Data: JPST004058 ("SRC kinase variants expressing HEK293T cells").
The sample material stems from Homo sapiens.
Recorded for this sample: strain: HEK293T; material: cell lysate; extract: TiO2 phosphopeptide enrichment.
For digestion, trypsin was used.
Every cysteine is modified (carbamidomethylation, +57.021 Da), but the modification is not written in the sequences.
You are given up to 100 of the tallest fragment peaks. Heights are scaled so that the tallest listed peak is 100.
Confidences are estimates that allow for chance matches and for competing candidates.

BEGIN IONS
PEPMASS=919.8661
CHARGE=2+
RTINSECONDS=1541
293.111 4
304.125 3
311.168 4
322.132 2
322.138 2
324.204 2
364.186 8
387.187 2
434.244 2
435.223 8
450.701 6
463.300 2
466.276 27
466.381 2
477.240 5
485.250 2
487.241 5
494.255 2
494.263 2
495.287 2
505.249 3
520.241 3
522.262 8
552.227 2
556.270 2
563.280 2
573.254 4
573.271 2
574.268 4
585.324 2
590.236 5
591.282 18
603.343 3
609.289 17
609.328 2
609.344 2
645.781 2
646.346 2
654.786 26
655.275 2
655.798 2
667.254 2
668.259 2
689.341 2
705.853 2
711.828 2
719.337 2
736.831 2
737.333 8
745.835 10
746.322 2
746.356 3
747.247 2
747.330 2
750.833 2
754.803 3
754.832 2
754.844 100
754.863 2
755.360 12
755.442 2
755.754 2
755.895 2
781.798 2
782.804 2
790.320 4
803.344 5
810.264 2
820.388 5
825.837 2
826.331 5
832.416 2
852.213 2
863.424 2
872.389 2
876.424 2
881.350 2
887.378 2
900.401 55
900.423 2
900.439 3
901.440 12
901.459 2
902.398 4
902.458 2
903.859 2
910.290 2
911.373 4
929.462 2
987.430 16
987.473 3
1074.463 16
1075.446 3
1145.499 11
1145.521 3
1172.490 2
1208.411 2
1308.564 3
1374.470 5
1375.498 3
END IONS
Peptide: STAYEDY(+79.97)YYHPPPR, good, 90%
PTMs: phosphorylation on Y7
Chemical formula: C82H108N19O28P
Monoisotopic mass: 1837.7349 Da
Explained intensity: 9%
Precursor neutral mass: 1837.718 Da
Residues whose order the peaks leave open: S1-T2, Y4-E5, P11-R14
Fragment matches:
466.276  y4
552.227  b5
603.343  y5
667.254  b6
781.798  y11-NH3^2
790.320  y11^2
825.837  y12^2
910.290  b7
911.373  parent-NH3^2
929.462  y7
1172.490  y8